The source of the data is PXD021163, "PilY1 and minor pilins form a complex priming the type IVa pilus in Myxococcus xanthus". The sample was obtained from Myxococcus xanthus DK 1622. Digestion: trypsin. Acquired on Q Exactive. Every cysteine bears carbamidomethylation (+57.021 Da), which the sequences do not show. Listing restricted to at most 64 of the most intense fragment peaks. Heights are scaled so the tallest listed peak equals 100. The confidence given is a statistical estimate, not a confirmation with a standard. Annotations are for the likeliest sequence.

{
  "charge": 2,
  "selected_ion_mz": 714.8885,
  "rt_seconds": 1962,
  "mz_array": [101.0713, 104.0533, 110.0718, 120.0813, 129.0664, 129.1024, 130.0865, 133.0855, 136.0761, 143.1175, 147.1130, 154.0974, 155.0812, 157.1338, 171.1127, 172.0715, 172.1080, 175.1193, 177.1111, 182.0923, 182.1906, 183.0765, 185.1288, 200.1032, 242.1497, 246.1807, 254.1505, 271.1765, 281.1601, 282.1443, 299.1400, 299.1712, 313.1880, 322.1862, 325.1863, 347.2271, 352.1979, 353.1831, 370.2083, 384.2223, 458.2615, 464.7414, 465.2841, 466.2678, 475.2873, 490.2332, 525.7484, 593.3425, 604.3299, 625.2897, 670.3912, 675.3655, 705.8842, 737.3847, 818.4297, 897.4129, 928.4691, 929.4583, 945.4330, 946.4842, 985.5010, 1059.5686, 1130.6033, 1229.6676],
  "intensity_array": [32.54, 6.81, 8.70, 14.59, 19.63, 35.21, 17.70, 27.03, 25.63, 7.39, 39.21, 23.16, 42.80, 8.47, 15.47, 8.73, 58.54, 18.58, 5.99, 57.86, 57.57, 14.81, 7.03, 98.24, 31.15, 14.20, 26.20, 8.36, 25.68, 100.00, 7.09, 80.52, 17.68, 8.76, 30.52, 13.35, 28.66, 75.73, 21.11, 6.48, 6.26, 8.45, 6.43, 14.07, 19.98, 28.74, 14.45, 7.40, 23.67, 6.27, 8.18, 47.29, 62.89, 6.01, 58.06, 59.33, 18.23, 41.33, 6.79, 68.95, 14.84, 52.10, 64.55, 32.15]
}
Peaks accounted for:
* 147.1130 = y1+ +K
* 246.1807 = y2+ +V
* 1059.5686 = y10+
* 1130.6033 = y11+ +A
* 1229.6676 = y12+ +V
* 200.1032 = b2+ +QA
* 299.1712 = b3+ +V
* 370.2083 = b4+ +A
* 129.1024 = y1-H2O+
* 130.0865 = y1-NH3+
* 182.0923 = b2-H2O+
* 183.0765 = b2-NH3+
* 281.1601 = b3-H2O+
* 282.1443 = b3-NH3+
* 352.1979 = b4-H2O+
* 353.1831 = b4-NH3+
* 101.0713 = a1+
* 172.1080 = a2+
* 271.1765 = a3+
* 705.8842 = precursor-H2O++
* 143.1175 = internal AV-CO
* 171.1127 = internal AV
* 242.1497 = internal AVA
* 313.1880 = internal AVAA
Sequences that fit: {"QAVAAEVTNVEAVK": "fairly high"}
Modifications: none | Monoisotopic mass: 1427.7620 Da | Precursor error: +0.3 ppm | Bonds covered: 5 of 13 | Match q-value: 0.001 | Precursor neutral mass: 1427.762 Da | Residues whose order the peaks leave open: Q1-A2, A5-A12